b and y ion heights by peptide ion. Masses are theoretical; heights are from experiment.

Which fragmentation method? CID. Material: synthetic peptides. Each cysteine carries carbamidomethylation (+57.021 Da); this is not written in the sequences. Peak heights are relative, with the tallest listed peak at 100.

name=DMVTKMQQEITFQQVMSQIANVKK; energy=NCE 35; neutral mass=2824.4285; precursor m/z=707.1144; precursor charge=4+
996.53  18 (y17²⁺)
932.50  18 (y16²⁺)
867.98  55 (y15²⁺)
854.91  36 (b14²⁺)
811.44  100 (y14²⁺)
793.76  27 (y20³⁺)
760.92  18 (y13²⁺)
687.38  18 (y12²⁺)
664.69  9 (y17³⁺)
546.25  9 (b9²⁺)
346.14  18 (b3)
247.07  27 (b2)

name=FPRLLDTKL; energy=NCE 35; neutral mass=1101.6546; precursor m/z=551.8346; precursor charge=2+
971.57  3 (b8)
858.54  2 (y7)
843.47  24 (b7)
742.42  100 (b6)
627.40  8 (b5)
514.31  4 (b4)
486.29  69 (b8²⁺)
478.30  3 (y8²⁺)
476.27  7 (y4)
429.77  7 (y7²⁺)
422.24  1 (b7²⁺)
401.23  2 (b3)
361.24  47 (y3)
260.20  4 (y2)
245.13  1 (b2)

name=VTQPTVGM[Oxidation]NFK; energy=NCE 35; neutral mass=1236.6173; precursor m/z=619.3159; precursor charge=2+
1091.52  2 (b10)
1037.51  4 (y9)
909.45  100 (y8)
830.41  1 (b8)
812.40  3 (y7)
711.35  4 (y6)
626.35  2 (b6)
612.28  11 (y5)
569.78  7 (y10²⁺)
555.26  3 (y4)
527.28  2 (b5)
519.26  19 (y9²⁺)
455.23  5 (y8²⁺)
408.22  2 (y3)
406.70  2 (y7²⁺)
329.18  5 (b3)
294.18  1 (y2)

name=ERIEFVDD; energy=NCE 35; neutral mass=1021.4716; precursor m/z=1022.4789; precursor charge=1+
893.44  22 (y7)
889.44  100 (b7)
774.41  6 (b6)
675.35  3 (b5)
528.28  7 (b4)

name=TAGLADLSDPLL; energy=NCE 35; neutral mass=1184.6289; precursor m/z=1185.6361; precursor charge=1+
1054.54  72 (b11)
1013.55  11 (y10)
956.53  2 (y9)
941.46  8 (b10)
844.40  100 (b9)
843.45  7 (y8)
772.41  8 (y7)
729.38  12 (b8)
657.38  4 (y6)
642.35  23 (b7)
544.30  2 (y5)
529.26  4 (b6)
457.27  2 (y4)
414.23  2 (b5)
342.24  2 (y3)

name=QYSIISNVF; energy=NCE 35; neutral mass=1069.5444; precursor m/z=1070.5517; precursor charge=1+
905.47  100 (b8)
806.40  15 (b7)
779.43  8 (y7)
692.40  10 (y6)
605.33  23 (b5)
579.31  18 (y5)
492.25  5 (b4)
466.23  3 (y4)